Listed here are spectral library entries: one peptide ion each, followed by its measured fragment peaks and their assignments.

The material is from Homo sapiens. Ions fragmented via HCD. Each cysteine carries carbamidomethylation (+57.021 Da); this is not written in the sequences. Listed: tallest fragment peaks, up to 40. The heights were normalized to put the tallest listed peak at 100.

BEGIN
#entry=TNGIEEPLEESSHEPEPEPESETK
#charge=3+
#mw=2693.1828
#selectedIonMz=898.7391
# mass  Relative intensity  Annotation
199.072  12  b2-NH3
215.139  18
216.097  33  b2
248.160  7  y2
255.109  14  b3-H2O
259.092  13  int. EE
273.119  67  b3
323.171  7
340.196  13
341.182  42
358.208  17  a4
369.176  7  b4-NH3
386.202  7  b4
464.233  11  y4
469.229  7  int. IEEP
551.268  7
690.333  41  y6
843.377  13
856.871  6
892.737  13  p-H2O+++
909.398  22
916.423  38  y8
1025.957  100  y18++
1038.444  7
1081.467  19  y19-H2O++
1090.479  23  y19++
1136.995  7
1142.520  73  y10
1145.999  19  y20-H2O++
1154.999  67  y20++
1167.484  15
1211.548  12  y21++
1240.058  41  y22++
1272.541  7
1280.059  12
1313.551  7
1394.594  7
1408.628  17  y12
1409.654  12
1582.681  15  y14
END
Confidence in the match: 99%

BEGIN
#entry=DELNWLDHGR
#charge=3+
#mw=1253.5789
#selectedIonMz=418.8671
# mass  Relative intensity  Annotation
88.040  36  a1
102.055  29  imm E
110.072  53  imm H
120.081  35
129.102  26
130.065  21
130.086  17
141.103  13
144.081  32
147.113  32
159.092  56  imm W
170.060  10
175.119  19  y1
181.061  45
183.113  11
199.070  20
201.123  100  int. LD-CO
217.082  91  a2
228.135  21  int. LN
229.118  13  int. LD
232.141  16  y2
245.077  47  b2
262.140  14
273.134  29  int. NW-CO
301.129  12  int. NW
333.191  31
369.199  57  y3
383.684  24  y6-NH3++
392.199  17  y6++
397.191  18
446.275  11
449.220  14  y7++
484.227  39  y4
496.241  17
505.761  12  y8++
559.357  12
597.310  43  y5
609.324  41
692.301  10
783.388  24  y6
END
Confidence in the match: 99%

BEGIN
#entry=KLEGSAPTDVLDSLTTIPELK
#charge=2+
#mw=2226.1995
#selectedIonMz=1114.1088
# mass  Relative intensity  Annotation
227.102  7  int. PE
242.186  4  b2
260.197  20  y2
314.134  3  int. PTD
340.187  10  int. IPE
345.140  4  int. EGSA
371.229  7  b3
486.292  100  y4
515.284  5  b5
558.325  6  a6
568.308  7  b6-H2O
586.319  25  b6
599.375  7  y5
641.314  3  int. PTDVLD
700.420  4  y6
784.415  3  b8
796.910  5
801.473  7  y7
899.446  9  b9
998.512  7  b10
1001.590  10  y9
1105.106  8  p-H2O++
1111.598  4  b11
1138.596  5
1226.626  10  b12
1229.689  6  y11
1230.709  4
1328.769  8  y12
1426.723  4  b14
1427.750  3
1527.794  3  b15
1610.822  4  b16-H2O
1628.838  4  b16
1641.899  26  y15
1712.924  4  y16
1713.923  5  a17
1723.924  10  b17-H2O
1741.922  30  b17
1856.973  6  y18
1858.002  4
END
Confidence in the match: 99%

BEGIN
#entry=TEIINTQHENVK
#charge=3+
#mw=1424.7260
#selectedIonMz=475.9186
# mass  Relative intensity  Annotation
110.072  5  imm H
129.103  20  y1-H2O
130.087  18  y1-NH3
140.072  49
147.113  17  y1
159.077  5
168.066  27
185.093  26
197.129  6
199.182  62  int. II-CO
203.104  100  a2
215.140  9  int. EI-CO
227.177  9  int. II
228.135  9  int. IN
231.099  62  b2
243.135  6  int. EI
295.103  5
360.225  10  y3
369.125  8
428.221  5  y7++
468.216  6
471.260  6  y4-H2O
485.244  32  y8++
489.271  7  y4
533.277  9  y9-NH3++
541.787  19  y9++
580.804  6
598.324  10  y10++
610.270  5
626.331  40  y5
627.326  5
737.363  19  y6-NH3
754.387  9  y6
823.373  10
855.434  23  y7
952.457  19  y8-NH3
969.479  41  y8
970.470  9
1283.398  6
1348.872  8
END
Confidence in the match: 99%